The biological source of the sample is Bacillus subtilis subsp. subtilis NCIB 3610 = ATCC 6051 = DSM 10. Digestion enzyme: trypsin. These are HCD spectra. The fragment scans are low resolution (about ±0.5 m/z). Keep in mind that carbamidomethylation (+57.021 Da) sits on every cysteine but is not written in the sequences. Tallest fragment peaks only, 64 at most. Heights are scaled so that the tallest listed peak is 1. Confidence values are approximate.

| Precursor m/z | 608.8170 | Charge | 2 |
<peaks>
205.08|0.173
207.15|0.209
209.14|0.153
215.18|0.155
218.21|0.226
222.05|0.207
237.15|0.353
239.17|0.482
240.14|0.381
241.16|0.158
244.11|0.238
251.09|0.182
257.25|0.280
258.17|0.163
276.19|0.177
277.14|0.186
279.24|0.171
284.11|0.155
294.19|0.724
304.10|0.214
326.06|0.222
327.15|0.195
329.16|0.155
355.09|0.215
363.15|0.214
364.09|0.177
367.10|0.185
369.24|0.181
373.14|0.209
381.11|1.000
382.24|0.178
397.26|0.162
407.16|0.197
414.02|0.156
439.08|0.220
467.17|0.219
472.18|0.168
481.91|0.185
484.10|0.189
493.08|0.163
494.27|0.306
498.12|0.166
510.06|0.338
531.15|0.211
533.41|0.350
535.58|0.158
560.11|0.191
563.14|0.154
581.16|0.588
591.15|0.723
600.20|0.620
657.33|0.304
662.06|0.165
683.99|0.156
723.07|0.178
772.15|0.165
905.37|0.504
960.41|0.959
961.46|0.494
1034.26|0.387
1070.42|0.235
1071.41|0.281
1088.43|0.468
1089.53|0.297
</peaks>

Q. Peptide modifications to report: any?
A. None to report.

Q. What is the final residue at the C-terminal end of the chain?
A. Lysine, symbol K.

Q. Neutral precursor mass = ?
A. The value is 1215.619 Da, the product of (m/z − 1.00728) and 2.

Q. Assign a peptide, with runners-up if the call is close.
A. KQSTDYISFK
Estimated probability: 0.99
Other candidates: none in contention

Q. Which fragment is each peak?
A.
y_2	294.19
y_3	381.11
y_4	494.27
y_5	657.33
y_5(2+)	329.16
y_6	772.15
y_8	960.41
y_9	1088.43
b_2	257.25
b_5	560.11
b_9	1070.42
y_2-18	276.19
y_2-17	277.14
y_3-18	363.15
b_2-18	239.17
b_3-18	326.06
b_8-18	905.37
parent-18(2+)	600.20
y_3 M+1	382.24
y_8 M+1	961.46
y_9 M+1	1089.53

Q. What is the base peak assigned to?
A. Assignment for m/z 381.11: y_3, i.e. the last 3 residues (SFK), charge 1+.

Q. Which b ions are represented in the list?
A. b2, b5 and b9.

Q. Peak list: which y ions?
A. y2, y3, y4, y5, y6, y8 and y9.

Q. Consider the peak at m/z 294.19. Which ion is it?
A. It is y_2 at m/z 294.19: the last 2 residues (FK), charge 1+.